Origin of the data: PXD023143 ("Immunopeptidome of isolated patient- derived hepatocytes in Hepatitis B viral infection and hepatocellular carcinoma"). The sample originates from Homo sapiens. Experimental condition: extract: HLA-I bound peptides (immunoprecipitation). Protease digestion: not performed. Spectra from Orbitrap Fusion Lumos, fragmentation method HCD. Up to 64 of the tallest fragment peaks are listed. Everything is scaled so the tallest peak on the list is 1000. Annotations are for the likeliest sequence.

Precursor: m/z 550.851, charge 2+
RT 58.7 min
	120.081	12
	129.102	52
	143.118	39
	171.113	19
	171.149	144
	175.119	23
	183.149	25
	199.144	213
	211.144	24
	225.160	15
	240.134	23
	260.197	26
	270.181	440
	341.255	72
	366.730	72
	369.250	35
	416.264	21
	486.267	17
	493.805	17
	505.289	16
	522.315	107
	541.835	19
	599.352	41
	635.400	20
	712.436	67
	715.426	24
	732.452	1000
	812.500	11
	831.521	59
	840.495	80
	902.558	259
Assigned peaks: {"143.118": "VA-CO internal", "171.113": "VA internal", "171.149": "a2", "175.119": "y1", "183.149": "PL-CO internal", "199.144": "b2", "211.144": "PL internal", "270.181": "b3", "341.255": "a4", "366.730": "y6 2+", "369.250": "b4", "416.264": "y7 2+", "505.289": "y4-NH3", "522.315": "y4", "635.400": "y5", "715.426": "y6-NH3", "732.452": "y6", "831.521": "y7", "902.558": "y8"}
Peptide: VVAVPLPLHR, probability 99%
Elemental formula: C52H89N15O11
Theoretical neutral mass: 1099.6866 Da
Explained intensity: 87%
Cleavages seen: 6 of 9
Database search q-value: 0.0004
Protein match: Alpha-2-HS-glycoprotein (AHSG, P12763)
Location: 297-306
Organism: Bos taurus
Order taken from the database: P7-H9